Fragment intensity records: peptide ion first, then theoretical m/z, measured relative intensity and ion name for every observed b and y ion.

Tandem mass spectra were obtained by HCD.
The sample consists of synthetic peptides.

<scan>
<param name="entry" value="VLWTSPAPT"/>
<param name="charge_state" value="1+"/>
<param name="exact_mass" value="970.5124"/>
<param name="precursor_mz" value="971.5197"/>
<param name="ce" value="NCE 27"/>
<MZ>852.46 759.37 755.41 684.37 587.32 573.29 500.29 472.24 399.24 385.21 288.16 217.12 213.16</MZ>
<rel_int>2 14 23 4 18 12 13 33 12 100 6 85 4</rel_int>
<ion>"b8" "y7" "b7" "b6" "b5" "y6" "b4" "y5" "b3" "y4" "y3" "y2" "b2"</ion>
</scan>

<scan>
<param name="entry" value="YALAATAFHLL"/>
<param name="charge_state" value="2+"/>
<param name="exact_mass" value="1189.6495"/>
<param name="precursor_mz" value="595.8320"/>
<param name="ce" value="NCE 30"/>
<MZ>1027.59 956.56 843.47 772.44 701.40 600.35 529.31 490.27 478.78 419.23 382.24 348.19 245.19 235.11</MZ>
<rel_int>9 31 50 49 25 11 11 2 2 10 28 34 2 100</rel_int>
<ion>"y10" "y9" "y8" "y7" "y6" "y5" "y4" "b5" "y9++" "b4" "y3" "b3" "y2" "b2"</ion>
</scan>

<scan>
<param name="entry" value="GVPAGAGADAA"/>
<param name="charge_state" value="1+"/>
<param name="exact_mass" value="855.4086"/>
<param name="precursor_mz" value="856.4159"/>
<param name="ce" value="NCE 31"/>
<MZ>767.37 700.33 696.33 603.27 581.30 532.24 510.27 475.21 453.25 404.18 382.21 325.19 276.12 254.15 161.09</MZ>
<rel_int>5 100 3 3 6 13 4 4 9 3 3 2 2 4 1</rel_int>
<ion>"b10" "y9" "b9" "y8" "b8" "y7" "b7" "y6" "b6" "y5" "b5" "b4" "y3" "b3" "y2"</ion>
</scan>